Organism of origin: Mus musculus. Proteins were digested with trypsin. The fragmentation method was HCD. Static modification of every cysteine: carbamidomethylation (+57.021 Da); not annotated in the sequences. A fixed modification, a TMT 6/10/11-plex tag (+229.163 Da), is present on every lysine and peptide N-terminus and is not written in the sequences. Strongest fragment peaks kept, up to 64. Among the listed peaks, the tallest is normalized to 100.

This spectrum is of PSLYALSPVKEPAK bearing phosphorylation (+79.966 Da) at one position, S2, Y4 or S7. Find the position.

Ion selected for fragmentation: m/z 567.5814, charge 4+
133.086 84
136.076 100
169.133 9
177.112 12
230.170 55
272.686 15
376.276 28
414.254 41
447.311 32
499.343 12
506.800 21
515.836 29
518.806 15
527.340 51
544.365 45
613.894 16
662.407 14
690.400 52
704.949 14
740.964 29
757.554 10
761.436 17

The modification is on S7: PSLYALS[Phospho]PVKEPAK. S7 fits b_4 at 690.400 and b_5 at 761.436; the alternative, Y4, fails to. The signal assigned to b_2 at 414.254, b_4 at 690.400 and b_5 at 761.436 is compatible with S7 and not with S2.

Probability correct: 0.99
Peak assignments: 136.076 is imm(Y); 230.170 is whole tag; 272.686 is y_3^2; 376.276 is y_1; 414.254 is b_2; 447.311 is y_2; 499.343 is a_3; 515.836 is y_5^2; 527.340 is b_3; 544.365 is y_3; 613.894 is y_7^2; 662.407 is a_4; 690.400 is b_4; 704.949 is y_9-H3PO4^2; 761.436 is b_5